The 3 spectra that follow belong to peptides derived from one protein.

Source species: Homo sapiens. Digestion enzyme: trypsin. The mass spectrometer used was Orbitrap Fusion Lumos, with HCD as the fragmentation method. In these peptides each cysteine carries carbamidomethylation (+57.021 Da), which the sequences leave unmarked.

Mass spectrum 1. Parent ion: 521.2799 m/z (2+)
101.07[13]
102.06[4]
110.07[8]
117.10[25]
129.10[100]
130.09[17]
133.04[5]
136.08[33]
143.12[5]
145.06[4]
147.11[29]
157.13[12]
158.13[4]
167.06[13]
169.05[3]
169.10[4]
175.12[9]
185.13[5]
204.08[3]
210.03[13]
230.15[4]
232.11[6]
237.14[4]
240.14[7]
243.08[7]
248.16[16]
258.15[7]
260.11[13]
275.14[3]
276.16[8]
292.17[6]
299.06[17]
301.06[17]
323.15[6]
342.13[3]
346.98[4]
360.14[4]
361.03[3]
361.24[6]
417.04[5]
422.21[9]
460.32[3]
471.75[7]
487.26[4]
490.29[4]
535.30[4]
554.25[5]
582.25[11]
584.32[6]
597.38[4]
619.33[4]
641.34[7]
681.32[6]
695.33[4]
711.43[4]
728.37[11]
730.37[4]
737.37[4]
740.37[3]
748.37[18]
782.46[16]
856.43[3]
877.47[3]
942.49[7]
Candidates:
1. VCANHVITK [99%]
Matched peaks: 129.10 = y1-H2O, 147.11 = y1, 130.09 = y1-NH3, 782.46 = y7, 248.16 = y2, 260.11 = b2, 582.25 = b5, 422.21 = internal ANHV, 110.07 = imm. H, 471.75 = y8++, 942.49 = y8, 232.11 = a2, 361.24 = y3, 681.32 = b6, 323.15 = internal ANH, 133.04 = imm. C(cam), 554.25 = a5, 597.38 = y5, 230.15 = y2-H2O, 460.32 = y4

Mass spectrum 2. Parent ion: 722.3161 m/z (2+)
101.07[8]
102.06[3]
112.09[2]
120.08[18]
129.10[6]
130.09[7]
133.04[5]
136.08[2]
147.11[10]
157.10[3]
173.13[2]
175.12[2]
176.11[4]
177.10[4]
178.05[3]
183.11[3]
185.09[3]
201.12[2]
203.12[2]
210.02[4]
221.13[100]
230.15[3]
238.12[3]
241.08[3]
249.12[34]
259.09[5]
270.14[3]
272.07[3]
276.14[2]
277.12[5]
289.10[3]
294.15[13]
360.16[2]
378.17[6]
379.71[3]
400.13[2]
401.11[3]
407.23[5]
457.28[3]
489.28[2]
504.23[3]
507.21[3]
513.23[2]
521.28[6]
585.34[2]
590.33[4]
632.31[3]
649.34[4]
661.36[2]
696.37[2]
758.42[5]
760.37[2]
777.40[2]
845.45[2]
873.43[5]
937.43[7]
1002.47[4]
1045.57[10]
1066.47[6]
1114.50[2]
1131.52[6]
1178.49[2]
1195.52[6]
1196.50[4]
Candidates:
1. TFEECQQNLM[Oxidation]K [99%]
Matched peaks: 221.13 = a2, 249.12 = b2, 120.08 = imm. F, 294.15 = y2, 147.11 = y1, 101.07 = imm. Q, 130.09 = y1-NH3, 937.43 = y7, 378.17 = b3, 1131.52 = y9-CH4SO, 1195.52 = y9, 129.10 = y1-H2O, 521.28 = y4, 1066.47 = y8, 133.04 = imm. C(cam), 259.09 = internal EE, 407.23 = y3, 873.43 = y7-CH4SO, 277.12 = y2-NH3, 1002.47 = y8-CH4SO, 649.34 = y5, 230.15 = y2-CH4SO, 289.10 = internal CQ, 241.08 = internal EE-H2O, 632.31 = y5-NH3, 102.06 = imm. E, 507.21 = b4, 457.28 = y4-CH4SO, 585.34 = y5-CH4SO, 777.40 = y6, 360.16 = b3-H2O, 1178.49 = y9-NH3, 276.14 = y2-H2O, 760.37 = y6-NH3

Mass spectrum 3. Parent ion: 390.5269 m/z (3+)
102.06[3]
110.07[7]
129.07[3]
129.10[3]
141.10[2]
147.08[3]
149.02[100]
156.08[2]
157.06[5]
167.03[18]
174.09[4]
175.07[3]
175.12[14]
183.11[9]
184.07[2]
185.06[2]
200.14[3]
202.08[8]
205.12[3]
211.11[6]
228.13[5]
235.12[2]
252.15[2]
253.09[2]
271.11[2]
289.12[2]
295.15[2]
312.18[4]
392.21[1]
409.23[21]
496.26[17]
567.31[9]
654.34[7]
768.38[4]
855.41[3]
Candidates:
1. LNSSNSASPHR [99%]
Matched peaks: 409.23 = y3, 496.26 = y4, 175.12 = y1, 567.31 = y5, 110.07 = imm. H, 654.34 = y6, 211.11 = b2-NH3, 228.13 = b2, 768.38 = y7, 312.18 = y2, 855.41 = y8, 200.14 = a2, 205.12 = y3++, 271.11 = internal NSS-H2O, 289.12 = internal NSS, 295.15 = y2-NH3, 392.21 = y3-NH3

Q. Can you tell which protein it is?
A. E3 SUMO-protein ligase RanBP2 (RANBP2, P49792).